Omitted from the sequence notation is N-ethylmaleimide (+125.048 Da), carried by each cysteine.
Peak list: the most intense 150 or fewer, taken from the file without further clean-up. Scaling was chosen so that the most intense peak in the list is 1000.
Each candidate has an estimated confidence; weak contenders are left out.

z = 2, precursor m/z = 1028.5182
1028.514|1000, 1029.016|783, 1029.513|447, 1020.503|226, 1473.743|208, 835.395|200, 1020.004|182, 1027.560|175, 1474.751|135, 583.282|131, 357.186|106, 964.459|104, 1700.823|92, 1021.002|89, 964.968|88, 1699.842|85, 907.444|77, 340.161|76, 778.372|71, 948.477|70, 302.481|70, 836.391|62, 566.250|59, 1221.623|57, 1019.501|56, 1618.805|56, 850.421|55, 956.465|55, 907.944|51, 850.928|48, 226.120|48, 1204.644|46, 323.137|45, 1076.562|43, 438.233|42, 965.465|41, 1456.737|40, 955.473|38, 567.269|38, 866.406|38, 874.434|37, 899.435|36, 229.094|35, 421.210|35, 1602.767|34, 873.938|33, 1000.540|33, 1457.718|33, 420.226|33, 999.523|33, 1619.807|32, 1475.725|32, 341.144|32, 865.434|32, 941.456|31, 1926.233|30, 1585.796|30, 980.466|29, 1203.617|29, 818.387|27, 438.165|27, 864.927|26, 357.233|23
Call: KNNPEPWNKLGPNEQYK 99%
Modifications: none
Chemical formula: C92H138N26O28
Monoisotopic mass: 2055.0174 Da
Bonds covered: 14 of 16
Fragment matches:
  226.120 b2-NH3
  229.094 int(NN)
  340.161 b3-NH3
  341.144 int(NPE)
  357.186 b3
  420.226 y3-H2O
  421.210 y3-NH3
  438.233 y3
  566.250 b5-NH3
  567.269 y4
  583.282 b5
  778.372 y6
  835.395 y7
  836.391 y7 iso1
  850.421 y14²⁺
  850.928 y14²⁺ iso1
  864.927 b15-H2O²⁺
  865.434 b15-NH3²⁺
  866.406 b7
  873.938 b15²⁺
  874.434 b15²⁺ iso1
  907.444 y15²⁺
  907.944 y15²⁺ iso1
  948.477 y8
  955.473 b16²⁺
  964.459 y16²⁺
  964.968 y16²⁺ iso1
  965.465 y16²⁺ iso2
  980.466 b8
  1019.501 parent-H2O²⁺
  1020.004 parent-NH3²⁺
  1020.503 parent-NH3²⁺ iso1
  1021.002 parent-NH3²⁺ iso2
  1028.514 parent²⁺
  1029.016 parent²⁺ iso1
  1029.513 parent²⁺ iso2
  1076.562 y9
  1203.617 b10-H2O
  1221.623 b10
  1456.737 y12-NH3
  1473.743 y12
  1474.751 y12 iso1
  1602.767 y13
  1618.805 b14
  1619.807 b14 iso1
  1699.842 y14

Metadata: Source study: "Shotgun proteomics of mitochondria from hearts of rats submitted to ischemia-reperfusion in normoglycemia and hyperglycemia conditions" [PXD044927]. Sample from Rattus norvegicus. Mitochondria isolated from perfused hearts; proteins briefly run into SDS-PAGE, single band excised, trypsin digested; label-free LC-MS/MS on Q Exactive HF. Experimental condition: material: cardiac mitochondria; treatment: ex vivo ischemia-reperfusion; medium: hyperglycemic Krebs-Henseleit buffer. The enzyme used for digestion was trypsin. Acquired on Q Exactive HF.